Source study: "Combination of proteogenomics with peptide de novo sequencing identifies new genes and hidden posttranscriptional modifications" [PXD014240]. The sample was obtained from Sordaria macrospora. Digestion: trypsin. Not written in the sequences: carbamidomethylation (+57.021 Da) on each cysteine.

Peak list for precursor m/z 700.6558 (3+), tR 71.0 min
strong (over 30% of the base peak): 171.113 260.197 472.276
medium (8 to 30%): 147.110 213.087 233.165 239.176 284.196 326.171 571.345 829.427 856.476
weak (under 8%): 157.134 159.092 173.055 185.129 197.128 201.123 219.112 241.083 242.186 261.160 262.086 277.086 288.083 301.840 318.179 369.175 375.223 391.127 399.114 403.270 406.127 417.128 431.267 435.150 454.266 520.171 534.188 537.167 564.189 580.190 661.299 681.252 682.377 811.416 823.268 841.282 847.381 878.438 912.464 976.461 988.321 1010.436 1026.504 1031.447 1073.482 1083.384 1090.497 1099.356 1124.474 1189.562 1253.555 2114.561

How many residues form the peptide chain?
The peptide is 18 residues long.

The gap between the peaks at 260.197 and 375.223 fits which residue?
Delta = 115.026; match: aspartate (D) (residue mass 115.027).

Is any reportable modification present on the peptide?
Yes. Modification list: deamidation on N5 and oxidation on M11.

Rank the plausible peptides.
VALFN(deam)GDEYNM(ox)EEVPDLK (highly likely)

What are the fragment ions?
* 157.134 = int(AL-CO)
* 171.113 = b2
* 173.055 = int(N(deam)G)
* 185.129 = int(AL)
* 197.128 = int(VP)
* 213.087 = int(PD)
* 233.165 = int(LF-CO)
* 242.186 = y2-H2O
* 260.197 = y2
* 261.160 = int(LF)
* 262.086 = int(NM(ox))
* 277.086 = int(M(ox)E)
* 284.196 = b3
* 288.083 = int(N(deam)GD)
* 326.171 = int(EVP)
* 375.223 = y3
* 391.127 = int(NM(ox)E)
* 403.270 = a4
* 406.127 = int(M(ox)EE)
* 431.267 = b4
* 435.150 = int(FN(deam)GD)
* 454.266 = y4-H2O
* 472.276 = y4
* 520.171 = int(NM(ox)EE)
* 571.345 = y5
* 682.377 = y6-H2O
* 811.416 = y7-H2O
* 829.427 = y7
* 847.381 = b8
* 912.464 = y8-CH4SO
* 976.461 = y8
* 1010.436 = b9
* 1026.504 = y9-CH4SO
* 1073.482 = y9-NH3
* 1090.497 = y9
* 1124.474 = b10
* 1253.555 = y10

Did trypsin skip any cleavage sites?
There are none.

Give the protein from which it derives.
tyrosinase (SMACR_01459, A0A8S8ZTB1), residues 685 to 702.

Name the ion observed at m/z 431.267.
Ion b4 is the peak at m/z 431.267: the first 4 residues (VALF), charge 1+.

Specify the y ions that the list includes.
y2, y3, y4, y5, y7, y8, y9 and y10.